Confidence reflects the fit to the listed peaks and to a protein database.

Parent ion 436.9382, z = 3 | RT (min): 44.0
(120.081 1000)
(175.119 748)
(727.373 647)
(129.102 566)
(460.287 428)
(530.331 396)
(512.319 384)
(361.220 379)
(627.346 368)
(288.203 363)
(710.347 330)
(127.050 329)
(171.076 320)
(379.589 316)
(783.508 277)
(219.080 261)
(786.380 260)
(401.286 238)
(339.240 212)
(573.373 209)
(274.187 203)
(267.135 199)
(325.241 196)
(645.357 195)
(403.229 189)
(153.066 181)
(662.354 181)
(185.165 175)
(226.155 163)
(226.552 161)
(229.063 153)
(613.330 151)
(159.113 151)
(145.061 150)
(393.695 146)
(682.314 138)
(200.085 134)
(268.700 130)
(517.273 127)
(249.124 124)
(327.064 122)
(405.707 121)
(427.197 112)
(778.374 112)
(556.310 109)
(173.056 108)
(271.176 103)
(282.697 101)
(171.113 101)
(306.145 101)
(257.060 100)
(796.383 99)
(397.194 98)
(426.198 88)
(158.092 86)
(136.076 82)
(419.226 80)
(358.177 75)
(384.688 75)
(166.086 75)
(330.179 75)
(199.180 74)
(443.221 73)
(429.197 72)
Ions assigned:
y1: 175.12
y2: 274.19
y3: 361.22
y4: 460.29
y5: 573.37
y7: 783.51
y10^3: 379.59
b2: 173.06
y1-17: 158.09
a2: 145.06
Ranking:
#1 GDPKKPLLVSVR (99%)
Modifications: none | Chemical formula: C59H105N17O16 | Monoisotopic mass: 1307.7925 Da | Bond coverage: 7 of 11 | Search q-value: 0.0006 | Protein match: Pyruvate, phosphate dikinase (Ferpe_0884, H9UBV4) | Location: 86-97 | Organism: Fervidobacterium pennivorans | Order taken from the database: G1-D2, P3-K5, P6-L7

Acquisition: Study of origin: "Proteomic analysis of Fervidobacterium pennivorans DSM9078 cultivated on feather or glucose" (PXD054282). The material is from Fervidobacterium pennivorans DSM 9078. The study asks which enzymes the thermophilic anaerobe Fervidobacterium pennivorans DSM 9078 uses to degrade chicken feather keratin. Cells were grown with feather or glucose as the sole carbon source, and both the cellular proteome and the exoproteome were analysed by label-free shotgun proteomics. Cleaved with trypsin. MS instrument: Orbitrap Exploris 480.